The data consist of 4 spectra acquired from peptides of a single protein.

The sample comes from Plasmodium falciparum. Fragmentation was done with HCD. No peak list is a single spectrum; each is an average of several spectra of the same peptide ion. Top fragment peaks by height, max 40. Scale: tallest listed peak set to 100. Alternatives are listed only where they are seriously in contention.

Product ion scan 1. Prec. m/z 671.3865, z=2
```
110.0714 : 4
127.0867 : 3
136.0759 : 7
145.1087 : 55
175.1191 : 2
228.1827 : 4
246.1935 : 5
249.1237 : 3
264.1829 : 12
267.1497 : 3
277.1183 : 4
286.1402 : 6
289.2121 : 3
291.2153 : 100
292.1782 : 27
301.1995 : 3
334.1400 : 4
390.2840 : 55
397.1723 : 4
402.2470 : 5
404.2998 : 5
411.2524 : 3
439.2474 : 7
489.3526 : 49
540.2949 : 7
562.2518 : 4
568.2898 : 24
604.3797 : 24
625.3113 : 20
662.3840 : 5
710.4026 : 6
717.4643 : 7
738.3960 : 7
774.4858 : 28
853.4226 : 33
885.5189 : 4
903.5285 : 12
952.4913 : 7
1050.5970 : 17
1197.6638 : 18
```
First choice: (itraq4)-FFEGLDVVK(itraq4) [very strong, 99%]
Interpreted peaks: y1+ (291.2153); y2+ (390.2840); y3+ (489.3526); y4+ (604.3797); y5+ (717.4643); y6+ (774.4858); y7+ (903.5285); y8+ (1050.5970); b1+ (292.1782); b2+ (439.2474); b3+ (568.2898); b4+ (625.3113); b5+ (738.3960); b6+ (853.4226); b7+ (952.4913); y7-H2O+ (885.5189); a1+ (264.1829); a2+ (411.2524); a3+ (540.2949); a5+ (710.4026); prec-H2O++ (662.3840); int(FE-CO) (249.1237); int(FE) (277.1183); int(GLD) (286.1402); int(FEG) (334.1400); tag ion (145.1087)

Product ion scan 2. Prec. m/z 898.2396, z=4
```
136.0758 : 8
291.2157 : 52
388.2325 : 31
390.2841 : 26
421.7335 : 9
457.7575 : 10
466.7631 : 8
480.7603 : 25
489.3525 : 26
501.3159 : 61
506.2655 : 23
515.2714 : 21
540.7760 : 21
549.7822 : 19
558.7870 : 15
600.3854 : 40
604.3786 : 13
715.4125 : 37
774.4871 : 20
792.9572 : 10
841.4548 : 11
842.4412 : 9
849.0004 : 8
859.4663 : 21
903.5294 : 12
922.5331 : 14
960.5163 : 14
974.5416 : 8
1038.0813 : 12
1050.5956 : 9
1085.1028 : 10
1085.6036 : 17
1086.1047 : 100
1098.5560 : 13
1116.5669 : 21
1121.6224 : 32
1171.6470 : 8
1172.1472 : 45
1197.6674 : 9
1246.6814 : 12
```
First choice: (itraq4)-ATAIVDSGTSSITAPTEFLNK(itraq4)FFEGLDVVK(itraq4) [very strong, 99%]
Interpreted peaks: y1+ (291.2157); y2+ (390.2841); y3+ (489.3525); y4+ (604.3786); y6+ (774.4871); y7+ (903.5294); y8+ (1050.5956); y9+ (1197.6674); y12++ (849.0004); y13++ (922.5331); y16++ (1086.1047); y17++ (1121.6224); y18++ (1172.1472); b3+ (388.2325); b4+ (501.3159); b5+ (600.3854); b6+ (715.4125); b8+ (859.4663); b9+ (960.5163); b8-H2O+ (841.4548); b11-H2O+ (1116.5669)

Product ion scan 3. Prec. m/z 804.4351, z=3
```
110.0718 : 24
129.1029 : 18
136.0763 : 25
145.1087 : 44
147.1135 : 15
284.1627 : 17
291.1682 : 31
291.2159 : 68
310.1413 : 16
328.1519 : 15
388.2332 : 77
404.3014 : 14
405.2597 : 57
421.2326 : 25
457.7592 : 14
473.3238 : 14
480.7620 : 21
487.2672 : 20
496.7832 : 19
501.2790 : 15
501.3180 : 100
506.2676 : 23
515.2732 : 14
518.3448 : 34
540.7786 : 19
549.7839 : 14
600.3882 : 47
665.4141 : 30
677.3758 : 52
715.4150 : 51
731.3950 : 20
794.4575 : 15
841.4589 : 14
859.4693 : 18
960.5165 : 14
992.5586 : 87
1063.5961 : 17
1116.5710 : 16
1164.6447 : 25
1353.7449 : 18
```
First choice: (itraq4)-ATAIVDSGTSSITAPTEFLNK(itraq4) [very strong, 99%]
Interpreted peaks: y1+ (291.2159); y2+ (405.2597); y3+ (518.3448); y4+ (665.4141); y5+ (794.4575); y7+ (992.5586); y7++ (496.7832); y8+ (1063.5961); y9+ (1164.6447); b3+ (388.2332); b4+ (501.3180); b5+ (600.3882); b6+ (715.4150); b8+ (859.4693); b9+ (960.5165); b8-H2O+ (841.4589); b11-H2O+ (1116.5710); a4+ (473.3238); int(PTE-H2O) (310.1413); int(PTE) (328.1519); tag ion (145.1087)

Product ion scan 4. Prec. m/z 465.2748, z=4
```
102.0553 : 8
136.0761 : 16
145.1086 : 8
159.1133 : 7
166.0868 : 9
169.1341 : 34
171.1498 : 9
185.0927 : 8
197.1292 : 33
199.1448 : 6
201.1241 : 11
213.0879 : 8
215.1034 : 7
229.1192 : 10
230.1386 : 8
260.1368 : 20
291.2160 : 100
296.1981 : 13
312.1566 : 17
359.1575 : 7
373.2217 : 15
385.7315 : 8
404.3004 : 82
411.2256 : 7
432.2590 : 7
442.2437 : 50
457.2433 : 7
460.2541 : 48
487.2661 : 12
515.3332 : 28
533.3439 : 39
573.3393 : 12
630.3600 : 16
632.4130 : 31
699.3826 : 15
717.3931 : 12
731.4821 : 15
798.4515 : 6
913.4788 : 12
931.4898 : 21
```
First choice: (itraq4)-DLSIGSVDPVVVELK(itraq4) [very strong, 99%]
Interpreted peaks: y1+ (291.2160); y2+ (404.3004); y3+ (533.3439); y4+ (632.4130); y5+ (731.4821); b1+ (260.1368); b2+ (373.2217); b3+ (460.2541); b4+ (573.3393); b5+ (630.3600); b6+ (717.3931); b8+ (931.4898); y3-H2O+ (515.3332); b3-H2O+ (442.2437); b6-H2O+ (699.3826); b7-H2O+ (798.4515); b8-H2O+ (913.4788); a3+ (432.2590); int(PV-CO) (169.1341); int(VV-CO) (171.1498); int(DP-CO) (185.0927); int(PV) (197.1292); int(VV) (199.1448); int(LS) (201.1241); int(DP) (213.0879); int(VD) (215.1034); int(VE) (229.1192); int(PVV) (296.1981); int(VDP) (312.1566); int(GSVD) (359.1575); int(VDPV) (411.2256); imm(E) (102.0553); tag ion (145.1086)

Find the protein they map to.
Plasmepsin I (PMI, Q7KQM4).

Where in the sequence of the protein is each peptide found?
DLSIGSVDPVVVELK (253-267), ATAIVDSGTSSITAPTEFLNK (332-352), ATAIVDSGTSSITAPTEFLNKFFEGLDVVK (332-361), FFEGLDVVK (353-361).

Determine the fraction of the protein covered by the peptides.
They account for 45 of the protein's 452 residues (10%).